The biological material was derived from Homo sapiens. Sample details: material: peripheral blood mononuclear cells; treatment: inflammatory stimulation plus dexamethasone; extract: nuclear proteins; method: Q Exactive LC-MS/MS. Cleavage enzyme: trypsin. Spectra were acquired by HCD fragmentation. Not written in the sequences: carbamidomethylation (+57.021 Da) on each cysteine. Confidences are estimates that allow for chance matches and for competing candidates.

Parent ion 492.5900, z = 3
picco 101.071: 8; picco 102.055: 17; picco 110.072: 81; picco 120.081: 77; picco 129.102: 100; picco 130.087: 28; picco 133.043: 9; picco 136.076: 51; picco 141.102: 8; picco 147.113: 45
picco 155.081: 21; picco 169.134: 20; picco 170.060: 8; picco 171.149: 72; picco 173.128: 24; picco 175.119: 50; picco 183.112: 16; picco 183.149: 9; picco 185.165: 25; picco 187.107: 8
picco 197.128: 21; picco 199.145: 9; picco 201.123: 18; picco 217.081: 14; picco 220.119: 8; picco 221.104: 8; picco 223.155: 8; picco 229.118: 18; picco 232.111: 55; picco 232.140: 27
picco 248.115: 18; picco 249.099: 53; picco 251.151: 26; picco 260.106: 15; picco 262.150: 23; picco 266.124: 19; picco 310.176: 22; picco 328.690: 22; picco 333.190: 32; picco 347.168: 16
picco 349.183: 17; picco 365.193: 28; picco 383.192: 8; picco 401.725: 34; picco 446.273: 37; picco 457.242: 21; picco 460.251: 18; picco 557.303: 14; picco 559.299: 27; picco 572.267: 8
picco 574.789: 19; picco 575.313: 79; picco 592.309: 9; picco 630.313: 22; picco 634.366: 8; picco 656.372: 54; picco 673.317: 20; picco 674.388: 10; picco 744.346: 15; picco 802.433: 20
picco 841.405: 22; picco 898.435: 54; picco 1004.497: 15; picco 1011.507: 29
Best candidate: VVQHLGPATDFYK as its M+1 isotope
Confidence in the match: tentative, 45%
Competing matches: VVQ[+0.9840]HLGPATDFYK, tentative, 45%
Either deamidation, or the instrument picked a heavier isotope.
Protein match: Protein transport protein Sec24B (SEC24B, O95487)
Location: 837-849
Species: Homo sapiens
Observed mass: 1474.748 Da (M+1 peak)
Identified fragments, assuming the first: 129.102 y1-18; 110.072 imm(H); 120.081 imm(F); 171.149 a2; 898.435 y8; 136.076 imm(Y); 147.113 y1; 401.725 b8(2+); 1011.507 y9; 130.087 y1-17; 365.193 internal-VQH; 841.405 y7; 630.313 y11-17(2+); 310.176 y2; 457.242 y3; 673.317 y5; 574.789 y10(2+); 744.346 y6; 199.145 b2; 572.267 y4; 101.071 imm(Q); 634.366 b6